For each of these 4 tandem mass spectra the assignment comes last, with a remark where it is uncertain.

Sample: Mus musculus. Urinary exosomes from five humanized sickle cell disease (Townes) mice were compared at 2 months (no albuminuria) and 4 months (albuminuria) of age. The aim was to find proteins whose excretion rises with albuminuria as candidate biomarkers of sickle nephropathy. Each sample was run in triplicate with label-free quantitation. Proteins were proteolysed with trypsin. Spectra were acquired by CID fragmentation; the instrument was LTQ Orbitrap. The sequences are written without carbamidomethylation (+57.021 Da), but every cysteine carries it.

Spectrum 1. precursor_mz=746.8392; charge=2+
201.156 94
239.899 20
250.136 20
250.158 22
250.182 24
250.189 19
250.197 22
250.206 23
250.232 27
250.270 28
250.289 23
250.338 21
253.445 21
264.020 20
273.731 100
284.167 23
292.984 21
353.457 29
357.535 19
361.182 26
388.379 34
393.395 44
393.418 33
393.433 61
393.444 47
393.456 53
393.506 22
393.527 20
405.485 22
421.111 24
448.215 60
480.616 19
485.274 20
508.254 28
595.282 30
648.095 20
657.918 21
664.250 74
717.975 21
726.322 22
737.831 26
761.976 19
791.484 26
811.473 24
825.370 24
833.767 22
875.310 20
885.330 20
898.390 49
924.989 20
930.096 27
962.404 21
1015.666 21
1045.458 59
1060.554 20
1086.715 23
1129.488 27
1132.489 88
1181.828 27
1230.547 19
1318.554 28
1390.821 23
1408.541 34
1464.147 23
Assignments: 1132.489 = b9+; 448.215 = y4+; 1045.458 = b8+; 898.390 = b7+; 595.282 = y5+; 1318.554 = b11+; 508.254 = b4+; 361.182 = b3+; 737.831 = prec-H2O++; 726.322 = y6+
Call: (+43.01)-FGIFMQMFSGER
Conf.: 85%
Other possibilities: something else 15%

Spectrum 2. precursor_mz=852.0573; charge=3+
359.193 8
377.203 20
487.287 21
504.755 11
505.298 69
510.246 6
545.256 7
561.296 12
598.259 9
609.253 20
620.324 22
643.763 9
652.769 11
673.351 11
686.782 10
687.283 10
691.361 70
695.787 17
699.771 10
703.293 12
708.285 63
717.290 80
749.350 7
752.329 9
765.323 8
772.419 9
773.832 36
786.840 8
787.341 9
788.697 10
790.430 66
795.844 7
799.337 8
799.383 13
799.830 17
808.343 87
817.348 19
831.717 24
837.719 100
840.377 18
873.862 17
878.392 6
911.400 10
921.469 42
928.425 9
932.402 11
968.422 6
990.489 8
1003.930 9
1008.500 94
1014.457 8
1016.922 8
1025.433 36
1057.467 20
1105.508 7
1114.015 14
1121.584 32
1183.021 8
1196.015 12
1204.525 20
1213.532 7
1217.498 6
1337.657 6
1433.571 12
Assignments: 1008.500 = y9+; 808.343 = b13-H2O++; 717.290 = b11++; 691.361 = y6+; 505.298 = y4+; 790.430 = y7+; 708.285 = b11-H2O++; 921.469 = y8+; 773.832 = b12++; 1025.433 = b17++; 1121.584 = y10+; 620.324 = y5+; 487.287 = y4-H2O+; 377.203 = y3+; 609.253 = b9++; 1204.525 = b20++; 1057.467 = b8+; 817.348 = b13++; 873.862 = b14-H2O++; 1114.015 = y19++; 799.383 = b6+; 561.296 = y10++; 1196.015 = b20-NH3++; 1433.571 = b11+; 652.769 = b10++; 504.755 = y9++; 673.351 = y6-H2O+; 932.402 = b15++; 911.400 = b7-NH3+; 788.697 = y20+++; 928.425 = b7+; 643.763 = b10-H2O++; 772.419 = y7-H2O+; 990.489 = y9-H2O+; 359.193 = y3-H2O+; 1016.922 = b17-NH3++; 765.323 = b12-NH3++; 749.350 = y13++; 1105.508 = y19-NH3++; 510.246 = b4-H2O+; 1217.498 = b9+; 1337.657 = y12+; 878.392 = y15++
Call: (+43.01)-FHTVRDEECSELSMVADKTEK
Conf.: 85%
Other possibilities: something else 15%

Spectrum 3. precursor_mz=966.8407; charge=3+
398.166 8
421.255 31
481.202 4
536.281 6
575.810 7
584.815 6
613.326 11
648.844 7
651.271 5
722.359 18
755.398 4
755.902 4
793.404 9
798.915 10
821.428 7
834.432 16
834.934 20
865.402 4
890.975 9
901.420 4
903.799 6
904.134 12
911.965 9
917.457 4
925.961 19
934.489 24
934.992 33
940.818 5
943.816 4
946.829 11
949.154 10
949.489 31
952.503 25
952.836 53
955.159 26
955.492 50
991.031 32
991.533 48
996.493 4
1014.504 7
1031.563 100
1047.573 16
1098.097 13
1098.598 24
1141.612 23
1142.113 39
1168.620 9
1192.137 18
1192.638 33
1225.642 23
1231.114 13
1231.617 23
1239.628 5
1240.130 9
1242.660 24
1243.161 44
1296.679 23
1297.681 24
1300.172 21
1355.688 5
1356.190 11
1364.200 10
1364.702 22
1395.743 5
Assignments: 1031.563 = y8+; 991.533 = y18++ 13C; 1243.161 = y23++ 13C; 1142.113 = y21++ 13C; 1192.638 = y22++ 13C; 991.031 = y18++; 421.255 = y3+; 1297.681 = y11+ 13C; 1242.660 = y23++; 1098.598 = y20++ 13C; 1141.612 = y21++; 1296.679 = y11+; 1225.642 = y10+; 1231.617 = b23-NH3++ 13C; 1364.702 = y25++ 13C; 1300.172 = y24++; 834.934 = y15++ 13C; 925.961 = b18-NH3++; 722.359 = y5+; 1192.137 = y22++; 834.432 = y15++; 1047.573 = y19++; 1098.097 = y20++; 1231.114 = b23-NH3++; 1356.190 = y25-NH3++ 13C; 613.326 = y10++; 798.915 = y14++; 1364.200 = y25++; 1168.620 = y9+; 890.975 = y16++; 1240.130 = b23++ 13C; 793.404 = b15-NH3++; 398.166 = b3-NH3+; 821.428 = y6+; 575.810 = y9-H2O++; 1014.504 = b9-NH3+; 648.844 = y11++; 584.815 = y9++; 536.281 = y4+; 1239.628 = b23++; 1355.688 = y25-NH3++; 1395.743 = y12+; 901.420 = b8-NH3+; 755.902 = y13++ 13C; 755.398 = y13++
Call: (+43.01)-KQDTTSTIISIASNVAGHPLVWDFVR
Conf.: 80%
Other possibilities: K(+43.01)QDTTSTIISIASNVAGHPLVWDFVR 5%
Positional isomers that this scan does not fully resolve.

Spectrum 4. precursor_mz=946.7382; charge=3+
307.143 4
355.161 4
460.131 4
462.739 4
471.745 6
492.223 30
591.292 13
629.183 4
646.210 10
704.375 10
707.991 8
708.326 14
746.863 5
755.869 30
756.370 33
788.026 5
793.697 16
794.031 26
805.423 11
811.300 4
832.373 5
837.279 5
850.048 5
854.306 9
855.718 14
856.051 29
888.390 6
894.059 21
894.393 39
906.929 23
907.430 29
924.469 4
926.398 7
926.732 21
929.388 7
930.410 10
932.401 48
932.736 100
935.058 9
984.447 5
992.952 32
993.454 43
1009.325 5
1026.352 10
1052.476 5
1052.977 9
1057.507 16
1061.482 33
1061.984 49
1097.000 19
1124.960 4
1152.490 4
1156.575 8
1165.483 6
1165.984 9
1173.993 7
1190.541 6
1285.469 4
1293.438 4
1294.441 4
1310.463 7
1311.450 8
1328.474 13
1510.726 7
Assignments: no assignments
Call: none found